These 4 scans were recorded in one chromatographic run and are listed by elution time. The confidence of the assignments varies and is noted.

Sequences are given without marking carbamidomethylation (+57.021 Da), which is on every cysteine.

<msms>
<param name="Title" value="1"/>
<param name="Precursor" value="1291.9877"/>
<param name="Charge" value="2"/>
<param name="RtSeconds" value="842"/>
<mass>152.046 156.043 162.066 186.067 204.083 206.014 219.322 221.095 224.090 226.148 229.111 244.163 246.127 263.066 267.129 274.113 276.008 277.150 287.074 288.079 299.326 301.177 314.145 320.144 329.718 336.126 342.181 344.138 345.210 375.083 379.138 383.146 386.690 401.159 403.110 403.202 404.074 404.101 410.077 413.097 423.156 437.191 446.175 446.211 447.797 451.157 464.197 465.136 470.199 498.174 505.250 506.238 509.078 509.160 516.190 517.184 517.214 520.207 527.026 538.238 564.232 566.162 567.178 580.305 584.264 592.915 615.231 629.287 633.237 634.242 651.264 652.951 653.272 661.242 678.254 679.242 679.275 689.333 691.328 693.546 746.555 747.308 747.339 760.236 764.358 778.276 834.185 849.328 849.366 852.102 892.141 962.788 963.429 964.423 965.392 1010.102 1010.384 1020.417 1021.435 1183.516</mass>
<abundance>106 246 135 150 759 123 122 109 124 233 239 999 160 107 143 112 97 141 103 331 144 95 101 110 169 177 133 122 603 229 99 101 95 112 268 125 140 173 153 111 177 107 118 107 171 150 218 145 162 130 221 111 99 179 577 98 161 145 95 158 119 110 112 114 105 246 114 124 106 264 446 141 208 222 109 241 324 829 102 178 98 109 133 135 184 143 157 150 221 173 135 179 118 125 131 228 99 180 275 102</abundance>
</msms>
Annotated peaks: y2 +PK (244.163), y3 +T (345.210), y4 +C (505.250), y6 +PS (689.333), y7 +C (849.366), y9 +GN (1020.417), b3 +LDD (344.138), b4 +G (401.159), b5 +D (516.190), b6 +Y (679.242), b5-H2O (498.174), b6-H2O (661.242), DDG internal (288.079), DDGD internal (403.110)
Top hit: LDDGDYLCDDGCYGNCPSCTPK via the M+1 peak (good)
Residues the ladder does not order: L1-D3, L7-Y13, G14-N15, P17-S18, P21-K22

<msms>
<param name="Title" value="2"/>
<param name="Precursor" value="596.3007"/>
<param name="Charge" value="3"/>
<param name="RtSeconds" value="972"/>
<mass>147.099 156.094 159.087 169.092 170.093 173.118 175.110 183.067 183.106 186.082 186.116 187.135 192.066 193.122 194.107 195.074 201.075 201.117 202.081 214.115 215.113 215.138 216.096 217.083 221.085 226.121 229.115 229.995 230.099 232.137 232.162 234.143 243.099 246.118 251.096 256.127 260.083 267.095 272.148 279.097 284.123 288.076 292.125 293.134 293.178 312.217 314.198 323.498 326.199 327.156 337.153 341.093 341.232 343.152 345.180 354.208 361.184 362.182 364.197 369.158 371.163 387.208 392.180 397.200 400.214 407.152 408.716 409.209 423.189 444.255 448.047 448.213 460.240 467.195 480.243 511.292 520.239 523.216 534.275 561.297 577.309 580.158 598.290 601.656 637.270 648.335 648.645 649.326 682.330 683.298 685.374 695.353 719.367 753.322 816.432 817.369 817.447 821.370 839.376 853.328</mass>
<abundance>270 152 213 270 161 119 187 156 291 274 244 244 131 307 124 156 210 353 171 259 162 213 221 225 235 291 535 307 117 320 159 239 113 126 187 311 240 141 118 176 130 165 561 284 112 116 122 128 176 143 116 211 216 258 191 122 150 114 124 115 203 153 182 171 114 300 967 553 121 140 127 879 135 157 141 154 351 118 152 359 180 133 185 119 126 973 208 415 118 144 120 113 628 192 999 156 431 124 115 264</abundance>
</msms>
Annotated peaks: y2 +GR (232.137), y3 +E (361.184), y4 +S (448.213), y5 +L (561.297), y6 +S (648.335), y7 +A (719.367), y8 +P (816.432), y8++ (408.716), b2 +ID (229.115), b3 +Y (392.180), b4 +Q (520.239), b5 +Y (683.298), y2-NH3 (215.113), y4-NH3++ (216.096), y5-H2O++ (272.148), b6-NH3 (753.322), PAS internal (256.127), DYQ internal (407.152)
Top hit: IDYQYSSLPASLSEGR via the M+1 peak (firm)
Residues the ladder does not order: I1-D2, S6-L8, G15-R16

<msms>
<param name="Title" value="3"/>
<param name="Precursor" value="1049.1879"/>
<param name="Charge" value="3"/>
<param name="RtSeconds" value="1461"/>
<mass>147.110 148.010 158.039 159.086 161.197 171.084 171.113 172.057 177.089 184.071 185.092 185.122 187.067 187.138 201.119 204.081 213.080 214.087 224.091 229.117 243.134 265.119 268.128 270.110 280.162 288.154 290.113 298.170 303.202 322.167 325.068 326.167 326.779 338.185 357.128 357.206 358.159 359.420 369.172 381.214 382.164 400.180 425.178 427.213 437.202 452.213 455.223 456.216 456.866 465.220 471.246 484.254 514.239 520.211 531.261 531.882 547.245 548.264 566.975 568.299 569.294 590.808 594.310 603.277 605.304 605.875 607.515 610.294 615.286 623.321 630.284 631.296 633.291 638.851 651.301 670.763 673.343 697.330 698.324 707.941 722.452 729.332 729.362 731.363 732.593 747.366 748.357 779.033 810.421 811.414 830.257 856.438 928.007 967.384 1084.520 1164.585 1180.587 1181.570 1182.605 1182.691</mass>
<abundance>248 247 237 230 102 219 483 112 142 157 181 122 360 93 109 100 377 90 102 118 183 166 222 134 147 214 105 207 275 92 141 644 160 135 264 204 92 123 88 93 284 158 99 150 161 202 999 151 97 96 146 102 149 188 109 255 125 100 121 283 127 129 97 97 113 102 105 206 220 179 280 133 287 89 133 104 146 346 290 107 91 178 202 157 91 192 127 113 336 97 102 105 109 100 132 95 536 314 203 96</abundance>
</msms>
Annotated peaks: y2 +YR (338.185), y5 +TGN (610.294), y6 +S (697.330), y7 +L (810.421), y10 +PSW (1180.587), b6 (651.301), b7 +P (748.357), b3-H2O (270.110), b5-H2O (520.211), b6-H2O (633.291)
Top hit: EGTYSLPTSNFTVPDLELPSWLSTGNYR via the M+1 peak (fair); alternatively EGTYSLPTSN[Deamidated]FTVPDLELPSWLSTGNYR (speculative)

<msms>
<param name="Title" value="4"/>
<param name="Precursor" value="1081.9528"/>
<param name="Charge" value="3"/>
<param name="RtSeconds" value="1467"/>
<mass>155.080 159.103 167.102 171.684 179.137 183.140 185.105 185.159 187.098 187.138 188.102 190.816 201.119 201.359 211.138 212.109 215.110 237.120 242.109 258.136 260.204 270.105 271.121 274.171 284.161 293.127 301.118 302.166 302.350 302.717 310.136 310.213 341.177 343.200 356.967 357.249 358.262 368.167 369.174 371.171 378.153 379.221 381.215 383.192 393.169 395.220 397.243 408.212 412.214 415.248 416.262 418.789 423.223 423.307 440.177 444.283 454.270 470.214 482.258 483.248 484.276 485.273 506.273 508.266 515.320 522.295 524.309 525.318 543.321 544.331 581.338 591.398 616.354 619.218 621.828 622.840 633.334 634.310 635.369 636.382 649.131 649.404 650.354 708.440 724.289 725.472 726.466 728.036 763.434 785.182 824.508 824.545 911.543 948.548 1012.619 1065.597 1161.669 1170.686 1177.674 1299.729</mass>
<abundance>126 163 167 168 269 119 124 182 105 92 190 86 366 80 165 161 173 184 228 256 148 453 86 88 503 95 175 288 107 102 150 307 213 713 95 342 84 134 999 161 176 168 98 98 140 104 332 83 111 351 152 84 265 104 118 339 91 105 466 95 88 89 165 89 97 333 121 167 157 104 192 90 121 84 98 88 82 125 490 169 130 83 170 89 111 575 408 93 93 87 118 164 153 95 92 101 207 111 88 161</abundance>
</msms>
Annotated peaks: y3 +PLK (357.249), y4 +S (444.283), y5 +A (515.320), y8 +VPL (824.508), y9 +S (911.543), y10 +T (1012.619), y12 +GT (1170.686), y13 +E (1299.729), y13++ (650.354), b3 +SLT (302.166), b4 +L (415.248), b5 +Q (543.321), b11 (1177.674), y7-NH3 (708.440), b3-H2O (284.161), b4-H2O (397.243), a3 (274.171)
Top hit: SLTLQPDPIVIPGDVIVSVEGTTSVPLASPLK via the M+1 peak (good)
Residues the ladder does not order: S1-T3, P6-I11, P12-V19, G21-T22, V25-L27, P30-K32

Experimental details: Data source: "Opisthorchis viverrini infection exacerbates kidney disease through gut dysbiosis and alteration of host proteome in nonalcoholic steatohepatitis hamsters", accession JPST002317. The study asks how a high-fat high-fructose (HFF) diet combined with Opisthorchis viverrini liver fluke infection affects kidney disease through gut microbiome and host proteome changes in hamsters. Hamsters were fed a normal or HFF diet, with or without O. viverrini infection, for three months. Host proteins in feces were profiled by label-free LC-MS/MS, with three injections per sample. Proteins were digested with trypsin.